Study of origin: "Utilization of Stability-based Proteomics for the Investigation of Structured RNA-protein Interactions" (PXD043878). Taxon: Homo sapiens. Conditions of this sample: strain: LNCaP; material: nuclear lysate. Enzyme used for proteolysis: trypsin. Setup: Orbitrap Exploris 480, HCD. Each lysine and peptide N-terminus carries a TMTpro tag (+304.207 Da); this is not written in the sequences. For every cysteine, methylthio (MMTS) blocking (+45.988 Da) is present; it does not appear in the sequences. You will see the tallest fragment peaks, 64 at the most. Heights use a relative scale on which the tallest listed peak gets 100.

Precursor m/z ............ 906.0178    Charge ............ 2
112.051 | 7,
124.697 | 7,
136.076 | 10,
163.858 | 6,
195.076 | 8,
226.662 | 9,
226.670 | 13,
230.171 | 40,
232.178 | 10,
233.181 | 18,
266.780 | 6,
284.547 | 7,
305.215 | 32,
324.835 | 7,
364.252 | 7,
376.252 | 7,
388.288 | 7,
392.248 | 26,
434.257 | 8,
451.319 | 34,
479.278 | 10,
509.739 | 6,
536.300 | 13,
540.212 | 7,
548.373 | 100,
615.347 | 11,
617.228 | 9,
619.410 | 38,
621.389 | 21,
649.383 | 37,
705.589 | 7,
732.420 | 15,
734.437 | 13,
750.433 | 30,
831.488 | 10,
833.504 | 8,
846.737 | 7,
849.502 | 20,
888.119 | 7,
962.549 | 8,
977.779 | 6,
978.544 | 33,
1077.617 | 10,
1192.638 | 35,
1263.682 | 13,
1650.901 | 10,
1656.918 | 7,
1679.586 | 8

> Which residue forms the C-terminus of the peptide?
Lysine, written K.

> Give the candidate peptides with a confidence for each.
SSGLTVEVDAPK
Confidence: 99%
Other contenders: none

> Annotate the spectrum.
305.215	whole tag
364.252	a(1)
392.248	b(1)
451.319	y(1)
479.278	b(2)
536.300	b(3)
548.373	y(2)
619.410	y(3)
621.389	a(4)
649.383	b(4)
732.420	b(5)-18
734.437	y(4)
750.433	b(5)
831.488	b(6)-18
833.504	y(5)
849.502	b(6)
962.549	y(6)
978.544	b(7)
1077.617	b(8)
1192.638	b(9)
1263.682	b(10)

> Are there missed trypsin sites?
No, none.